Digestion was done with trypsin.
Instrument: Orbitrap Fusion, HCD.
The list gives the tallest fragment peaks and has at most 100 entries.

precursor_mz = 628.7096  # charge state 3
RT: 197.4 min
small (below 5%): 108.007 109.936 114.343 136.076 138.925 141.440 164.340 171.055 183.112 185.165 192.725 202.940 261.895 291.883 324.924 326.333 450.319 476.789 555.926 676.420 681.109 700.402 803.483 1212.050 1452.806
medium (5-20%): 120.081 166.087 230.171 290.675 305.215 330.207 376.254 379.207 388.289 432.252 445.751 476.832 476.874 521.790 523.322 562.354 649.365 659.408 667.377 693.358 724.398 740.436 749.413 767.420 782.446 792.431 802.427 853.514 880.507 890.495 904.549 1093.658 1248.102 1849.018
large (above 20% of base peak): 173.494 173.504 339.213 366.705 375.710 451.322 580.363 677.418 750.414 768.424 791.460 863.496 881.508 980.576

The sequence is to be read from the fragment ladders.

The precursor appears at m/z 628.7096 with charge 3+; its neutral mass is 1883.107 Da.

The y-ion series, read from the C-terminus, with a start of 19.018 (water plus a proton):
y1 451.322: +432.304 = K(+304.21)
y2 580.363: +129.041 = E
y3 677.418: +97.055 = P
y4 791.460: +114.042 = N
y5 904.549: +113.089 = L/I
Going from the last y ion to the whole peptide (MH+): 979.57 = residues left unassigned

b ions in order from the N-terminus, measured from a proton (1.007):
b1 376.254: +375.247 = A with the terminal +304.21
b2 523.322: +147.068 = F
b4 667.377: +144.055 = a gap (could be G + S, in either order)
b5 768.424: +101.047 = T
b6 881.508: +113.084 = L/I
b7 980.576: +99.068 = V
b8 1093.658: +113.082 = L/I

That gives [TMTpro]-AF[144.055 Da]TLVLNPEK[TMTpro]; these steps do not settle the rest. L is written for L/I.

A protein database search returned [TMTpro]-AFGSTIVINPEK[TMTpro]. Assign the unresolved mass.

144.055 Da is GS, whose residues add up to 144.053.
Calculated mass 1883.101 Da; observed 1883.107 Da.

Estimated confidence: near certain, 99%
Annotated peaks:
m/z 768.424: b5
m/z 677.418: y3
m/z 881.508: b6
m/z 750.414: b5-H2O
m/z 451.322: y1
m/z 980.576: b7
m/z 339.213: y3(2+)
m/z 580.363: y2
m/z 791.460: y4
m/z 863.496: b6-H2O
m/z 376.254: b1
m/z 667.377: b4
m/z 562.354: y2-H2O
m/z 649.365: b4-H2O
m/z 305.215: whole tag
m/z 853.514: a6
m/z 120.081: immonium F
m/z 523.322: b2
m/z 1093.658: b8
m/z 330.207: y3-H2O(2+)
m/z 659.408: y3-H2O
m/z 904.549: y5